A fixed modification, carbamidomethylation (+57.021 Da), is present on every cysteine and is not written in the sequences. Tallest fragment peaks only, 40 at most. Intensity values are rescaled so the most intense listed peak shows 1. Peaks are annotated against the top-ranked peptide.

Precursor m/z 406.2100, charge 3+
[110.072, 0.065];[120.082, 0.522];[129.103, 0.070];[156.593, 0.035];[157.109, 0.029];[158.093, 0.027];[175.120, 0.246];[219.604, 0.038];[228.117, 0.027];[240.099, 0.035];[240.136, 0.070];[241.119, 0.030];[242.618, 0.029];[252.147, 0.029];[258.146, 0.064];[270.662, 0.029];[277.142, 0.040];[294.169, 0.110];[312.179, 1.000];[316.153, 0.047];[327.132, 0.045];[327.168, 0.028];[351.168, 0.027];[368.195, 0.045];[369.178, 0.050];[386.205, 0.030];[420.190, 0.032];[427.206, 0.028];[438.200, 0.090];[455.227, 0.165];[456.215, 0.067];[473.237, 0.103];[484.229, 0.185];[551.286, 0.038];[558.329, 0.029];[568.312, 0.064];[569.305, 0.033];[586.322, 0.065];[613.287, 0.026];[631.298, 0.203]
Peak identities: {"imm. H": 110.072, "imm. F": 120.082, "y2 2+": 156.593, "y1-H2O": 157.109, "y1-NH3": 158.093, "y1": 175.120, "b4-H2O 2+": 228.117, "b2-H2O": 240.136, "b2-NH3": 241.119, "y4 2+": 242.618, "b2": 258.146, "y2-H2O": 294.169, "y2": 312.179, "y5 2+": 316.153, "b3-H2O": 368.195, "b3-NH3": 369.178, "b3": 386.205, "y3": 427.206, "b4-H2O": 455.227, "b4-NH3": 456.215, "b4": 473.237, "y4": 484.229, "a5": 558.329, "b5-H2O": 568.312, "b5": 586.322, "y5-H2O": 613.287, "y5": 631.298}
Top candidate: KEQSIFGDHR (confidence 0.99)
Mods: none
Chemical formula: C52H81N17O17
Precursor mass error: +7.0 ppm
Intensity explained: 86%
From protein: Drebrin (DBN1, Q16643)
Residues: 252-261
Protein's organism: Homo sapiens
Observed mass: 1215.608 Da

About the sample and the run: Sampled organism(s): Homo sapiens. Peptides were fragmented with HCD.